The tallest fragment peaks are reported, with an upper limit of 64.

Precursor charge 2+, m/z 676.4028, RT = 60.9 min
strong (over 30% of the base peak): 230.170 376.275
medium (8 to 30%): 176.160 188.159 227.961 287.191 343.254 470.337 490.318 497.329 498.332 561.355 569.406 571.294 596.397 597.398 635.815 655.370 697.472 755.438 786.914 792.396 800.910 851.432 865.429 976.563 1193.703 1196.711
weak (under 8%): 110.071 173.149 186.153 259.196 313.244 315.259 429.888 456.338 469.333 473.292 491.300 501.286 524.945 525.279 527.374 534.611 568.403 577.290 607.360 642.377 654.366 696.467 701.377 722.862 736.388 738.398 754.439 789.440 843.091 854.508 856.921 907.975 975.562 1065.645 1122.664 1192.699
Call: [+229.1629]-LIASMSSGK[+229.1629] (0.90)
Monoisotopic mass: 1350.7947 Da
Share of listed intensity explained: 28%
Bonds covered: 6 of 8
Order not fixed by the main ion series: S6-G8
Marked peaks: 230.170 cleaved tag | 315.259 a1 | 343.254 b1 | 376.275 y1 | 456.338 b2 | 527.374 b3 | 596.397 b4-H2O | 607.360 y4 | 738.398 y5

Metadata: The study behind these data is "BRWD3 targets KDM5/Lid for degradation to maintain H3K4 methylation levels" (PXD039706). Species: Drosophila melanogaster. The sample: material: embryos; time: 18-24 h after egg laying; extract: anti-HA immunoprecipitation; mixed conditions: BRWD3-HA IP and Oregon-R control IP, 3 replicates each. Enzymatic digestion was performed using trypsin. The instrument was Orbitrap Fusion, and the fragmentation method was HCD.